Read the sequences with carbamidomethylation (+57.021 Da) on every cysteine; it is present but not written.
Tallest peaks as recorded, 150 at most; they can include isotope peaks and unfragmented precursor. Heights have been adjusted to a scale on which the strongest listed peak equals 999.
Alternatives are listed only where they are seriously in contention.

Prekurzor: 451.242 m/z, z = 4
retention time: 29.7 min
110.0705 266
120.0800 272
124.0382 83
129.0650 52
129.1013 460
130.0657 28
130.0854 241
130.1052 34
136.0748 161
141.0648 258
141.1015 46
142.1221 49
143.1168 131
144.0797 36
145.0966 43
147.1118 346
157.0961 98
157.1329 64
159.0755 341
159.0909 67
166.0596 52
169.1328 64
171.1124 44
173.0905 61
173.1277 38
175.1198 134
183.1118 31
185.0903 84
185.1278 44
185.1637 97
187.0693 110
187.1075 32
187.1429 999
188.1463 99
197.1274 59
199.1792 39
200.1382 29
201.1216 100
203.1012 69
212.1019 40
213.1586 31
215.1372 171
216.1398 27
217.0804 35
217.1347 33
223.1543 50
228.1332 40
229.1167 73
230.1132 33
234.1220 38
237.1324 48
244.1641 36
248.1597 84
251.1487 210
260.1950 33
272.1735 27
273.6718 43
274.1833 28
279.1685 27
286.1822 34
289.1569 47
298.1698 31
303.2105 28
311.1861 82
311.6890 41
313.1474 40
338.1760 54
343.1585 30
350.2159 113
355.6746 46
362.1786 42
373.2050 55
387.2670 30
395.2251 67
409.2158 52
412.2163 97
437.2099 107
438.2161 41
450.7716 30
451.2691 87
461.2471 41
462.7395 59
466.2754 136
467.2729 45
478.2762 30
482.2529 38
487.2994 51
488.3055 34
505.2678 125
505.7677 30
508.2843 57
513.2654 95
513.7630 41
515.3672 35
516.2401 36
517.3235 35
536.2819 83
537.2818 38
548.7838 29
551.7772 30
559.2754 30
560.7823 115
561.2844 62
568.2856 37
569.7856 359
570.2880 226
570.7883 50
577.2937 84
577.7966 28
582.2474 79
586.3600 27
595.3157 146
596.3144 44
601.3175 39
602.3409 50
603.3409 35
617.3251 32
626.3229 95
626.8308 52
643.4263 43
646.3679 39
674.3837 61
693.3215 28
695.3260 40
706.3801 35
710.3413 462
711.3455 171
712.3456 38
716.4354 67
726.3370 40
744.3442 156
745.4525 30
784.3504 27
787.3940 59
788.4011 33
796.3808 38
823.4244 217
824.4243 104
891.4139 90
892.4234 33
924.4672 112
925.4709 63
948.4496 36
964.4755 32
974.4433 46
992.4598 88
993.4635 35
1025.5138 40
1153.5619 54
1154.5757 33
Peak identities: 147.11 -> y1 +K | 303.21 -> y2 +R | 466.28 -> y3 +Y | 595.32 -> y4 +E | 710.34 -> y5 +D | 355.67 -> y5²⁺ | 823.42 -> y6 +L | 412.22 -> y6²⁺ | 924.47 -> y7 +T | 462.74 -> y7²⁺ | 1025.51 -> y8 +T | 513.27 -> y8²⁺ | 548.78 -> y9²⁺ +A | 1153.56 -> y10 +G | 577.29 -> y10²⁺ | 187.07 -> b2 +GE | 437.21 -> b4 +LH | 536.28 -> b5 +V | 706.38 -> b7 +IG | 129.10 -> y1-H2O | 130.09 -> y1-NH3 | 286.18 -> y2-NH3 | 289.16 -> y4-H2O²⁺ | 693.32 -> y5-NH3 | 568.29 -> y10-H2O²⁺ | 159.08 -> a2 | 409.22 -> a4 | 508.28 -> a5 | 601.32 -> prec³⁺ | 212.10 -> internal-GAT-H2O | 230.11 -> internal-GAT | 350.22 -> internal-LHV | 110.07 -> immonium H | 136.07 -> immonium Y | 130.11 -> y1-H2O isotope | 438.22 -> b4 isotope | 513.76 -> y8²⁺ isotope | 537.28 -> b5 isotope | 577.80 -> y10²⁺ isotope | 596.31 -> y4 isotope | 711.35 -> y5 isotope | 712.35 -> y5 2nd isotope | 824.42 -> y6 isotope | 925.47 -> y7 isotope
Match: GELHVIGATTLDEYRK 99%
Chemical formula: C79H128N22O26
Theoretical neutral mass: 1800.9370 Da
Bond coverage: 13 of 15
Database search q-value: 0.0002
Stretches of unproven order: G1-E2, L3-H4

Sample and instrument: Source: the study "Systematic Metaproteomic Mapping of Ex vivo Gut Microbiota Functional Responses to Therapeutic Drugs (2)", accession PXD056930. Sample conditions: organism: human gut metagenome; material: feces (ex vivo cultured gut microbiota). The digesting enzyme was trypsin. Precursors were fragmented using HCD; instrument: Orbitrap Exploris 480.